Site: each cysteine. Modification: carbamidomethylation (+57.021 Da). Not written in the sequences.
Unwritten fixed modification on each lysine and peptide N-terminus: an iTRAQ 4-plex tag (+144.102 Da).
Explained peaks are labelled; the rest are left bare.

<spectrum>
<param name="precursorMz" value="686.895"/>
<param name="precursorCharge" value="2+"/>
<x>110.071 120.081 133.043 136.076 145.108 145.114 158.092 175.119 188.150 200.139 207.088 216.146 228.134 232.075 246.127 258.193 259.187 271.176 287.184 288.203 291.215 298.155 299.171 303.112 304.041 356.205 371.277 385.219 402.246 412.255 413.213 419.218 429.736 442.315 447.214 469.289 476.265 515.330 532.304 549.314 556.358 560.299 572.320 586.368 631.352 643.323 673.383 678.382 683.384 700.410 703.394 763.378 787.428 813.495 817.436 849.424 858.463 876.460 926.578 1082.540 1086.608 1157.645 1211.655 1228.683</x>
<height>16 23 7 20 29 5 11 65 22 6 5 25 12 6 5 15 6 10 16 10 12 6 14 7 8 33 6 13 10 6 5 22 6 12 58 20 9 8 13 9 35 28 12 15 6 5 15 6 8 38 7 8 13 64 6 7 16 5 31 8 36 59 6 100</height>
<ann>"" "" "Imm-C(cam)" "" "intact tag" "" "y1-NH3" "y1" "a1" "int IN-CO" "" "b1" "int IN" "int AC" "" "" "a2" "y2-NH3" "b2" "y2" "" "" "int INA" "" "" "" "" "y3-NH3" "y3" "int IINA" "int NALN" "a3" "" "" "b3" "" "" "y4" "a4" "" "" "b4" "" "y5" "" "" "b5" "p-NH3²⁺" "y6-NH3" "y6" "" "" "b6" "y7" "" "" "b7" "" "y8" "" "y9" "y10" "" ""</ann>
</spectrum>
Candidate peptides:
  AACIINALNLR (confident, 99%)
PTMs: only the fixed ones
Chemical formula: C56[13C]3H105N18[15N]O16S
Explained intensity: 62%
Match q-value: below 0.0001
Measured neutral mass: 1371.775 Da

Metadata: The sample comes from Mus musculus. Conditions of this sample: material: sperm; itraq mix: Cmtm4 knockout and wild type. The protease used was trypsin. Instrument = Q Exactive.